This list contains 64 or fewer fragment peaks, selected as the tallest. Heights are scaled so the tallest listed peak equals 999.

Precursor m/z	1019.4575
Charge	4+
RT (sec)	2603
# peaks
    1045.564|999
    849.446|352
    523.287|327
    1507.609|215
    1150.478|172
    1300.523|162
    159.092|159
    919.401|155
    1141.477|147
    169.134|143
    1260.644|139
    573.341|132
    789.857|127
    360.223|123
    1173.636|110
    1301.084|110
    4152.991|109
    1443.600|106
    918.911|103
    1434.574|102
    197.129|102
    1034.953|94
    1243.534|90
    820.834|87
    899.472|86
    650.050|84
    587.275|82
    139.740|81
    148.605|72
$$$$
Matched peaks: 360.22 -> y3 +NVK; 573.34 -> y5 +NV; 849.45 -> y7 +FE; 1045.56 -> y9 +PV; 523.29 -> y9^2; 1173.64 -> y10 +Q; 1260.64 -> y11 +S; 820.83 -> b13^2; 918.91 -> b15^2 +PV; 1300.52 -> b23^2; 1141.48 -> b21-NH3^2; 169.13 -> int. PV-CO; 197.13 -> int. PV; 159.09 -> W immonium
Likeliest peptide: EEPWDHTEKTEEEPVSGSSGSWDQSSQPVFENVNVK [good, 90%]
Monoisotopic mass: 4073.8039 Da
Mass error: -0.7 ppm
Source protein: BRCA1-A complex subunit RAP80 (UIMC1, Q96RL1)
Residues: 180-215
Protein's organism: Homo sapiens
Precursor neutral mass: 4073.801 Da
Stretches of unproven order: E1-E13, P14-V15, S16-D23, Q24-S25, P28-V29, F30-E31, N32-V33, N34-K36

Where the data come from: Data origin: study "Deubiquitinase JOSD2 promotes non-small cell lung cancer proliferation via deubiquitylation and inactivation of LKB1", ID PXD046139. Organism(s): Homo sapiens. Experimental condition: material: cell lysate affinity pull-down. Cleaved with trypsin. The instrument in this experiment was Q Exactive Plus; ions were fragmented by HCD.